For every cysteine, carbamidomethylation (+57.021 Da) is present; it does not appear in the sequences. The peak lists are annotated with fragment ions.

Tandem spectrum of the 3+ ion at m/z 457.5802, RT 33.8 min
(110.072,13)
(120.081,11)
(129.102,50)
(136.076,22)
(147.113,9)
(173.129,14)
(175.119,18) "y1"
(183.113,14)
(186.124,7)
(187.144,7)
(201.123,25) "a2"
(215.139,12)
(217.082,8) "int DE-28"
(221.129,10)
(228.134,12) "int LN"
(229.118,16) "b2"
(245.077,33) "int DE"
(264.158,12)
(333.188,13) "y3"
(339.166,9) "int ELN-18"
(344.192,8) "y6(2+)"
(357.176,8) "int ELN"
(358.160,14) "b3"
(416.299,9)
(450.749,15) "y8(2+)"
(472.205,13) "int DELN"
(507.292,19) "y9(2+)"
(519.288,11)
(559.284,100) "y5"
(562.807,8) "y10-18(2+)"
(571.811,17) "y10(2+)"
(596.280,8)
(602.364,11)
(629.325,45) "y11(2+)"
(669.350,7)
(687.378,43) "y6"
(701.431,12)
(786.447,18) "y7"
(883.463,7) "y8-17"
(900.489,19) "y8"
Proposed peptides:
1) IDELNVKPEGTR - 99%
Elemental formula: C58H99N17O21
Calculated mass: 1369.7201 Da
Share of listed intensity explained: 66%
Bond coverage: 9 of 11
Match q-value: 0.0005
Precursor neutral mass: 1369.719 Da
Specificity: one end was not made by the enzyme
Order taken from the database: P8-E9, G10-T11

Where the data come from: Organism of origin: Homo sapiens. The sample: material: healthy skin; clinical group: healthy volunteer. The proteins had been digested by trypsin. Setup: Q Exactive, HCD.